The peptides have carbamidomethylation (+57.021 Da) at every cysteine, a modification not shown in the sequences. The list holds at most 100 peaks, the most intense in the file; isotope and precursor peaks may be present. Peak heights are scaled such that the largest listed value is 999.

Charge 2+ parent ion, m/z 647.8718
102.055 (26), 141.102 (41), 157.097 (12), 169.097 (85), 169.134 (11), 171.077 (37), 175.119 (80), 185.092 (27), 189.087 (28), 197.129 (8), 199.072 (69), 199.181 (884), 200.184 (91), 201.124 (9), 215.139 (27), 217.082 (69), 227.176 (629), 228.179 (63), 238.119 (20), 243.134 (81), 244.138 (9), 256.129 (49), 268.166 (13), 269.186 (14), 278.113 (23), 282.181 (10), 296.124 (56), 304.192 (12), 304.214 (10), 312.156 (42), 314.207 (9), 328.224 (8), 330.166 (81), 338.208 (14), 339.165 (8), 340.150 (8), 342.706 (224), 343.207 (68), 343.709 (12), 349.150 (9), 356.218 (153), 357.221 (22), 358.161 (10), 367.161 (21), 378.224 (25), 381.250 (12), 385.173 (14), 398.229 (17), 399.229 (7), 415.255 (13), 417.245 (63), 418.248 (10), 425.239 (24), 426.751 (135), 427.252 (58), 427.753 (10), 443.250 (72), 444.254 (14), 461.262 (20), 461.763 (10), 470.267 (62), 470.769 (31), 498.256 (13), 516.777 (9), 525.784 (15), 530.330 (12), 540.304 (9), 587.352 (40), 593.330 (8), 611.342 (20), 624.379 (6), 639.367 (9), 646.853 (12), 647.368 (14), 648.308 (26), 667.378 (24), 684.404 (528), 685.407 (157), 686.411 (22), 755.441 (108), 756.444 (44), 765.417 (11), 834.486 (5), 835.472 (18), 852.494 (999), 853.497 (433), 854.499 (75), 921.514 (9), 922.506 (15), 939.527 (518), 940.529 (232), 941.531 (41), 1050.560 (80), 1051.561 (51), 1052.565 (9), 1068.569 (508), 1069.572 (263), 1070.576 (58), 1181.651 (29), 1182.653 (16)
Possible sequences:
1. LLESPAPGIIER (confidence 0.99)
Elemental formula: C58H99N15O18
Precursor error: -0.2 ppm
Explained intensity: 96%
Bond coverage: 10 of 11
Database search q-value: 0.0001
Source protein: ATP synthase subunit alpha (atpA, P27179)
Residues: 129-140
Stretches of unproven order: I10-E11
Fragment matches:
175.12: y1 +R
417.25: y3 +IE
530.33: y4 +I
587.35: y5 +G
684.40: y6 +P
342.71: y6²⁺
755.44: y7 +A
378.22: y7²⁺
852.49: y8 +P
426.75: y8²⁺
939.53: y9 +S
470.27: y9²⁺
1068.57: y10 +E
1181.65: y11 +L
227.18: b2 +LL
356.22: b3 +E
443.25: b4 +S
540.30: b5 +P
611.34: b6 +A
765.42: b8 +PG
667.38: y6-NH3
834.49: y8-H2O
835.47: y8-NH3
921.51: y9-H2O
922.51: y9-NH3
461.26: y9-H2O²⁺
1050.56: y10-H2O
525.78: y10-H2O²⁺
338.21: b3-H2O
425.24: b4-H2O
593.33: b6-H2O
199.18: a2
328.22: a3
415.26: a4
141.10: internal PA-CO
157.10: internal SP-CO
169.10: internal PA
185.09: internal SP
189.09: internal ES-CO
199.07: internal ES-H2O
215.14: internal LE-CO
217.08: internal ES
238.12: internal SPA-H2O
243.13: internal LE
256.13: internal SPA
268.17: internal PGI
312.16: internal LES-H2O
330.17: internal LES
381.25: internal PGII
385.17: internal ESPA
102.06: immonium E
200.18: a2 iso1
228.18: b2 iso1
244.14: internal LE iso1
343.21: y6²⁺ iso1
343.71: y6²⁺ iso2
357.22: b3 iso1
418.25: y3 iso1
427.25: y8²⁺ iso1
427.75: y8²⁺ iso2
444.25: b4 iso1
461.76: y9-H2O²⁺ iso1
470.77: y9²⁺ iso1
685.41: y6 iso1
686.41: y6 iso2
756.44: y7 iso1
853.50: y8 iso1
854.50: y8 iso2
940.53: y9 iso1
941.53: y9 iso2
1051.56: y10-H2O iso1
1052.57: y10-H2O iso2
1069.57: y10 iso1
1070.58: y10 iso2
1182.65: y11 iso1

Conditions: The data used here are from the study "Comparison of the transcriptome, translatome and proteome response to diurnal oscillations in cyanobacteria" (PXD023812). The analysed material came from Synechocystis sp. PCC 6803 substr. GT-I. Proteins were proteolysed with trypsin. The instrument in this experiment was Q Exactive HF; ions were fragmented by HCD.